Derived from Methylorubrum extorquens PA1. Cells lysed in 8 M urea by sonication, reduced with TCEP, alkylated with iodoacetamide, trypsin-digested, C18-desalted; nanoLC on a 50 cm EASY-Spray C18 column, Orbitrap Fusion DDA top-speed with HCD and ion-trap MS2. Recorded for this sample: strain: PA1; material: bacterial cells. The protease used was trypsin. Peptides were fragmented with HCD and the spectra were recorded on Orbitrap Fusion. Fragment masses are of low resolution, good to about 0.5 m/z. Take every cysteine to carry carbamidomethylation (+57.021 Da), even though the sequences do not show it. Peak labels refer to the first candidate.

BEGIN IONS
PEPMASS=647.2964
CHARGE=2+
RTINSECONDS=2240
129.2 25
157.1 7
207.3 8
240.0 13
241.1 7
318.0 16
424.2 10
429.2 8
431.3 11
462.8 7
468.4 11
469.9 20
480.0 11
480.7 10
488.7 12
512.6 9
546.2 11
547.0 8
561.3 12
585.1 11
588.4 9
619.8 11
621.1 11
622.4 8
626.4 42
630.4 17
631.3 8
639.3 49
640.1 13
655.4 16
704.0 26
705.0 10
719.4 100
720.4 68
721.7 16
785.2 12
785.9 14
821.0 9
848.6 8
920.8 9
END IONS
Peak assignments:
622.4  y5
719.4  y6 +P
424.2  y7 2+ +K
488.7  y8 2+ +E
546.2  y9 2+ +D
318.0  b3 +SDD
157.1  y1-H2O
429.2  b4-H2O
655.4  b6-NH3
Assignment: SDDEKPGWFGR, high, 99%
PTMs: none | Molecular formula: C57H80N16O19 | Error: -0.2 ppm | Share of listed intensity explained: 27% | Bond coverage: 5 of 10 | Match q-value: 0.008 | Protein match: Signal recognition particle receptor FtsY (ftsY, A0AAX3W9C2) | Location: 2-12 | Species: Methylorubrum extorquens | Precursor neutral mass: 1292.578 Da | Order not shown by the fragments: S1-D2, G7-R11